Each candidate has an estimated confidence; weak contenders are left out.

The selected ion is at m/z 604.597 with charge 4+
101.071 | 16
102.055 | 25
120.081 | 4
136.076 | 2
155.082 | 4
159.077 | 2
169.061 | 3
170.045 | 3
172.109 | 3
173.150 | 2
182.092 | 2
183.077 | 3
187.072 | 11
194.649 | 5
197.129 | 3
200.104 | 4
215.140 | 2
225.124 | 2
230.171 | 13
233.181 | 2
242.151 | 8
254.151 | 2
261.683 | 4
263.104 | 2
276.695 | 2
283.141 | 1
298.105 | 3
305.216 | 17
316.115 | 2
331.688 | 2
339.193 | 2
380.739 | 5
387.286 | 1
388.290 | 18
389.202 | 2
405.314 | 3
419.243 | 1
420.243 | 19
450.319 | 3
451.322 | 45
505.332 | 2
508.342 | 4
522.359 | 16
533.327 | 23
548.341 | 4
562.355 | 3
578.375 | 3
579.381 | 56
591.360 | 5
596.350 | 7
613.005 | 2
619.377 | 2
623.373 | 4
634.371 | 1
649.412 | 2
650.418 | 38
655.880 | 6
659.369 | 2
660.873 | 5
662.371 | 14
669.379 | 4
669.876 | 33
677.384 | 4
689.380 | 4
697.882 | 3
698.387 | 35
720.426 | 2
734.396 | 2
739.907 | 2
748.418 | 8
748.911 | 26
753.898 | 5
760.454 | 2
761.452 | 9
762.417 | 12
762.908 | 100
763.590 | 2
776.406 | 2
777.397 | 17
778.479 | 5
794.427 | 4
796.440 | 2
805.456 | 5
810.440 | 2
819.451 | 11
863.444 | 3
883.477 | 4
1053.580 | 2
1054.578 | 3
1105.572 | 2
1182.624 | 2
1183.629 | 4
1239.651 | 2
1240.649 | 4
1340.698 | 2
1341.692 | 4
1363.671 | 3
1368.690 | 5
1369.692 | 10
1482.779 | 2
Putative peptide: [TMTpro]-DLEDK[TMTpro]EGEIQAGAK[TMTpro] - 0.99
Modifications: a TMTpro tag on the N-terminus, a TMTpro tag on K5 and a TMTpro tag on K14
Formula: C86[13C]21H178N20[15N]6O35
Matched intensity: 72%
Backbone bonds with an ion: 12 of 13
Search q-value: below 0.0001
Protein: Cytoplasmic dynein 1 intermediate chain 2 (Dync1i2, O88487)
Species: Mus musculus
Precursor neutral mass: 2414.359 Da
Residues whose order the peaks leave open: K5-E6
Ions assigned: imm(Q) at 101.07; imm(E) at 102.06; int(EG-CO) at 159.08; int(EG-H2O) at 169.06; int(QA-CO) at 172.11; int(EG) at 187.07; int(QA) at 200.10; int(IQ) at 242.15; y2^2 at 261.68; int(EGE-H2O) at 298.11; tag ion at 305.22; int(EGE) at 316.12; b1 at 420.24; y1 at 451.32; a2 at 505.33; y2 at 522.36; b2 at 533.33; int(DK[TMTpro]) at 548.34; y3-NH3 at 562.36; y3 at 579.38; b5-H2O^2 at 596.35; int(K[TMTpro]EG) at 619.38; a3 at 634.37; y4 at 650.42; int(EDK[TMTpro]-H2O) at 659.37; b6-H2O^2 at 660.87; b3 at 662.37; b6^2 at 669.88; int(EDK[TMTpro]) at 677.38; b7-H2O^2 at 689.38; b7^2 at 698.39; int(K[TMTpro]EGE) at 748.42; b8-H2O^2 at 753.90; y5-NH3 at 761.45; b8^2 at 762.91; b4 at 777.40; y5 at 778.48; b9-H2O^2 at 810.44; b9^2 at 819.45; b10^2 at 883.48

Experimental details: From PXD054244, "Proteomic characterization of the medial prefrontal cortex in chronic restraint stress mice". The sample analysed here came from Mus musculus. The sample: material: medial prefrontal cortex. The enzyme used for digestion was trypsin. Instrument for these spectra: Orbitrap Fusion Lumos.